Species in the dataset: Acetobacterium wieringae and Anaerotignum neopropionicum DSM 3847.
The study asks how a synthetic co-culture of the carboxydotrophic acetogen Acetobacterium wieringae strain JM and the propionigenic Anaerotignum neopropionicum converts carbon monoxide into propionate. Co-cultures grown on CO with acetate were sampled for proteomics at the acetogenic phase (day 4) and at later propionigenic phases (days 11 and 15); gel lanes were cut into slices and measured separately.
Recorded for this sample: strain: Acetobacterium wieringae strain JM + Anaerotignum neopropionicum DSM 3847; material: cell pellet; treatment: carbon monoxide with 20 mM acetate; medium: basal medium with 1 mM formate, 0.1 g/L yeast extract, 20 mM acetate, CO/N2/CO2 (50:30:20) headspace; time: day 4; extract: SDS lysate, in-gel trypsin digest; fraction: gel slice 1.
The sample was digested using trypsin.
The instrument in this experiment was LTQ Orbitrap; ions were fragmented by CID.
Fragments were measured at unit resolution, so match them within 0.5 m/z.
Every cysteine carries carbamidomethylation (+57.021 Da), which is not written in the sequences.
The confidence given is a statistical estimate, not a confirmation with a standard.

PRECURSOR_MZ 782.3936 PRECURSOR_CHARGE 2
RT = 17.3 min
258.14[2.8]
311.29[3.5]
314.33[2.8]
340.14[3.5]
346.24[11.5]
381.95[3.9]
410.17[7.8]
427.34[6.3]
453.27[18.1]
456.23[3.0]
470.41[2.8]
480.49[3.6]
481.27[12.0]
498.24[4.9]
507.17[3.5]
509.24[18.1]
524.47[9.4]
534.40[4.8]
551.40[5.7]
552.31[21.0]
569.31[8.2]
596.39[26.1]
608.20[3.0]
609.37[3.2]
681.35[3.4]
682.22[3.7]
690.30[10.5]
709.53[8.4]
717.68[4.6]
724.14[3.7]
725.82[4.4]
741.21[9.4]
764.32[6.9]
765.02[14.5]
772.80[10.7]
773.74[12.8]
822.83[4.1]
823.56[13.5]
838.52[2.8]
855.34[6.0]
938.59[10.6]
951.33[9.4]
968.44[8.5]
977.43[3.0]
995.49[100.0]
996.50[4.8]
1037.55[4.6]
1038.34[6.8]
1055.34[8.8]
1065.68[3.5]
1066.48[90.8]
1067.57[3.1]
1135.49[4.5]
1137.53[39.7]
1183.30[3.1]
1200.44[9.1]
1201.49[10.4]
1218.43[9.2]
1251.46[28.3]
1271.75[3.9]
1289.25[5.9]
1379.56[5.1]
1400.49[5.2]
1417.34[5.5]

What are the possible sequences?
IAGANAAGDNLSYAQK
ID confidence: 99%

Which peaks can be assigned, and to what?
y9 at 995.49; y10 at 1066.48; y11 at 1137.53; y12 at 1251.46; y5 at 596.39; b7-NH3 at 552.31; y4 at 509.24; y7 at 823.56; b6-NH3 at 481.27; y3 at 346.24; y8 at 938.59; y14²⁺ at 690.30; b13-NH3 at 1201.49; b9 at 741.21; b11-NH3 at 951.33; b13 at 1218.43; b13-H2O at 1200.44; b12 at 1055.34; b11 at 968.44; y6 at 709.53; b7 at 569.31; b5-NH3 at 410.17; b12-NH3 at 1038.34; b5 at 427.34; b10 at 855.34; b7-H2O at 551.40; b15-NH3 at 1400.49; y14 at 1379.56; b6 at 498.24; y9 13C at 996.50; b12-H2O at 1037.55; y15²⁺ at 725.82; b14-H2O at 1271.75; b8-NH3 at 609.37; y10 13C at 1067.57; b8-H2O at 608.20; y9-H2O at 977.43; y2-NH3 at 258.14

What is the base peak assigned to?
m/z 995.49 is assigned as y9, that is, the last 9 residues (GDNLSYAQK), charge 1+.

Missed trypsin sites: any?
Zero missed sites.

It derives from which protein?
Flavo-diiron protein FprA1 (fprA1, A0A136WHT4, Anaerotignum neopropionicum), residues 747 to 762.

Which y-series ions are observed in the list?
y3, y4, y5, y6, y7, y8, y9, y10, y11, y12, y14 and y15.